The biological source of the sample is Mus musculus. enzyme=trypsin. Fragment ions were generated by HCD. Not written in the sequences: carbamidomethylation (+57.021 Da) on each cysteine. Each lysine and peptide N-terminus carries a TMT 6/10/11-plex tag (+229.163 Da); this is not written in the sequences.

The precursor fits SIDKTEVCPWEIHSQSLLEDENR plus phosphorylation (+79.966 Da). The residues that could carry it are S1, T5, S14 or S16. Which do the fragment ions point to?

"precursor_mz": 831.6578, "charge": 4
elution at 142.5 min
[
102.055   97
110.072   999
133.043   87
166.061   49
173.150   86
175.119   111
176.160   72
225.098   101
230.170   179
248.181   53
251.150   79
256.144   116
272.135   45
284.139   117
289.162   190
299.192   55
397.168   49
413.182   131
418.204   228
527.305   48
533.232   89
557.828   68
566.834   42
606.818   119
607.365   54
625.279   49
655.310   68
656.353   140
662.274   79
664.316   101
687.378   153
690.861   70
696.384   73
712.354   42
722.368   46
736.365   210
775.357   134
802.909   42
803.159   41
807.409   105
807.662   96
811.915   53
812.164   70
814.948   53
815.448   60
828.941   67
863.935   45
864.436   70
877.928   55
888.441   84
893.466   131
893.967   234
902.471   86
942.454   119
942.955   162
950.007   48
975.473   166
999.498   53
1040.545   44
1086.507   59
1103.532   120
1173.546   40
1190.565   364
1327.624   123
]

The site that agrees with b1 at 397.168 and b3 at 625.279 is S1 and not T5. Compatible with b7^2 at 656.353, b8^2 at 736.365 and y10 at 1190.565: S1. Not compatible: S14. Modification at S1 explains b8^2 at 736.365, y8 at 975.473 and y10 at 1190.565; modification at S16 does not. The modification is located at S1, i.e. S[+79.9663]IDKTEVCPWEIHSQSLLEDENR.

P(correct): 99%
Annotated peaks: [(102.06, "imm(E)"), (110.07, "imm(H)"), (133.04, "imm(C(cam))"), (175.12, "y1"), (225.10, "internal HS"), (230.17, "intact tag"), (251.15, "internal IH"), (256.14, "internal PW-CO"), (272.14, "y2-NH3"), (284.14, "internal PW"), (289.16, "y2"), (397.17, "b1"), (413.18, "internal PWE"), (418.20, "y3"), (527.31, "b3-H3PO4"), (533.23, "y4"), (557.83, "b6-H3PO4^2"), (606.82, "b6^2"), (607.37, "b7-H3PO4^2"), (625.28, "b3"), (655.31, "y11-H2O^2"), (656.35, "b7^2"), (662.27, "y5"), (664.32, "y11^2"), (687.38, "b8-H3PO4^2"), (736.37, "b8^2"), (775.36, "y6"), (828.94, "b10-H3PO4^2"), (877.93, "b10^2"), (888.44, "y7"), (893.47, "b11-H3PO4^2"), (893.97, "b11-H3PO4^2 iso1"), (942.45, "b11^2"), (942.96, "b11^2 iso1"), (950.01, "b12-H3PO4^2"), (975.47, "y8"), (1086.51, "y9-NH3"), (1103.53, "y9"), (1173.55, "y10-NH3"), (1190.57, "y10"), (1327.62, "y11")]